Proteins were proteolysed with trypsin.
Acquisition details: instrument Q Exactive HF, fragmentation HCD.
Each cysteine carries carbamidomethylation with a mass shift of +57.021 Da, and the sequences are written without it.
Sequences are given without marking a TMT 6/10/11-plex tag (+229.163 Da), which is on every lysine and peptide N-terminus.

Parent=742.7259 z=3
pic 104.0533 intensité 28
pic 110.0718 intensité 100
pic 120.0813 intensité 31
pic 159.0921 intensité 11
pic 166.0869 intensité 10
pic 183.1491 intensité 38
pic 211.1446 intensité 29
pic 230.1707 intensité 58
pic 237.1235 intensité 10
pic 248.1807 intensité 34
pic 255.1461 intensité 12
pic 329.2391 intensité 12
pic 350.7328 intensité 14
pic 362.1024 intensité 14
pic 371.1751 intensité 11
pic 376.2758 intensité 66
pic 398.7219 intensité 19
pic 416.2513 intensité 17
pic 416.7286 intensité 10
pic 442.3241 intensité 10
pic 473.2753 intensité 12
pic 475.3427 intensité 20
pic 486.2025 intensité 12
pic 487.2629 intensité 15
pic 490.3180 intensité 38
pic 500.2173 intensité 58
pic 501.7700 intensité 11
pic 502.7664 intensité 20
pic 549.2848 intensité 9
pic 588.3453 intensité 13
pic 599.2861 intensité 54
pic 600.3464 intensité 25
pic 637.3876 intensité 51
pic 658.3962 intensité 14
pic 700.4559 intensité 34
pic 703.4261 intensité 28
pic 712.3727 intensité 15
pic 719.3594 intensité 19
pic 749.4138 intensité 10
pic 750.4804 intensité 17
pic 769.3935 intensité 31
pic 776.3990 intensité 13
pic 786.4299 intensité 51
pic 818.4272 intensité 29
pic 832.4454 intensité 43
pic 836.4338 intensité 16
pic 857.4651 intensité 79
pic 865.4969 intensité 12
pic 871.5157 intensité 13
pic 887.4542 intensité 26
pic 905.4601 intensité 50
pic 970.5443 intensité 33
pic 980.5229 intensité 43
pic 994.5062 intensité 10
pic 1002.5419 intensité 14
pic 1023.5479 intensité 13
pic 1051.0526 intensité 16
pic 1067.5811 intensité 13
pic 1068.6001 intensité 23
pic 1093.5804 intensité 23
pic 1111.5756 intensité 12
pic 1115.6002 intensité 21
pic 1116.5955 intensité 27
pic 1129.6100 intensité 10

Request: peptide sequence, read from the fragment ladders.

The precursor ion at m/z 742.7259 carries charge 3+, so its neutral mass is 2225.156 Da.

Starting from water plus a proton (19.018), the y series reads from the C-terminus:
y1 376.2758: +357.2580 = K(+229.16)
y2 490.3180: +114.0422 = N
y3 637.3876: +147.0696 = F
y4 750.4804: +113.0928 = L/I
y5 865.4969: +115.0165 = D
y6 980.5229: +115.0260 = a mass that would fit D
y7 1111.5756: +131.0527 = M
Remainder from the last y ion to MH+: 1114.59 = residues not identified by this step

Stepping through the b ions from the N-terminus, beginning from a proton (1.007):
b1 329.2391: +328.2318 = V with the terminal +229.16
b2 442.3241: +113.0850 = L/I
b4 658.3962: +216.0721 = a gap that fits D + T, or E + S (order open)
b5 818.4272: +160.0310 = C(+57.02)
b6 905.4601: +87.0329 = S
b8 1115.6002: +210.1401 = a gap that fits L/I + P (order open)

Sequence with mass gaps: VL{216.0721}CS{210.1401}M{115.0260}DLFNK. Each L may be isoleucine.

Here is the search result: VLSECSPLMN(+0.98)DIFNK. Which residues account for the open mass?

216.0721 Da is SE, whose residues add up to 216.075.
210.1401 Da is PL, whose residues add up to 210.137.
115.0260 Da is N(+0.98), whose residues add up to 115.027.
Peptide mass: 2225.148 Da (calculated).

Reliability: confident
Assignments: 104.05 is imm(M) | 120.08 is imm(F) | 230.17 is tag ion | 329.24 is b1 | 362.10 is internal MN(+0.98)D | 376.28 is y1 | 442.32 is b2 | 490.32 is y2 | 637.39 is y3 | 658.40 is b4 | 750.48 is y4 | 818.43 is b5 | 865.50 is y5 | 887.45 is b6-H2O | 905.46 is b6 | 980.52 is y6 | 1111.58 is y7 | 1115.60 is b8 | 1116.60 is b8 13C